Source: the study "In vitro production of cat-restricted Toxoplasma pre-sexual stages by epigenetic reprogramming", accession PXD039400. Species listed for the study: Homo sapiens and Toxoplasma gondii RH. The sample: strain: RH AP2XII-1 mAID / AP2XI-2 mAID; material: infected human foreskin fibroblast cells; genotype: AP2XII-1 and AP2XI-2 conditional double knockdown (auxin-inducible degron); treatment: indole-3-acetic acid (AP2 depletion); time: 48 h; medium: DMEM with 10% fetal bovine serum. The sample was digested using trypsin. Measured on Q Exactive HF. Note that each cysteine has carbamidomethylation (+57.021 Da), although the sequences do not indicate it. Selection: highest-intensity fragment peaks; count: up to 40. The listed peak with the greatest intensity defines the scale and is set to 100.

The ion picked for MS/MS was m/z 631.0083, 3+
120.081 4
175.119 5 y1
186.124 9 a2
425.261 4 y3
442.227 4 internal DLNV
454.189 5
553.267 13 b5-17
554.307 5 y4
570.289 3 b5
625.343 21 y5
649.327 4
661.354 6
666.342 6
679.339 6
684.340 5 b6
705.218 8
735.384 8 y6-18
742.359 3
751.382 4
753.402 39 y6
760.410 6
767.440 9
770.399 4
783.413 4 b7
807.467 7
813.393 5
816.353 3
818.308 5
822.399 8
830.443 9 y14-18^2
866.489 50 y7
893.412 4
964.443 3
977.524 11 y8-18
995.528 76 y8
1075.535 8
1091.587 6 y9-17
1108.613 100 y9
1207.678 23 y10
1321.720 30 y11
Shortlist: {"NVQDLNVLEIQAELHR": "99%"}
Modified residues: none
Theoretical neutral mass: 1889.9959 Da
Precursor error: +3.8 ppm
Cleavages seen: 10 of 15
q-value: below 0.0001
Order not fixed by the main ion series: N1-L5, L14-H15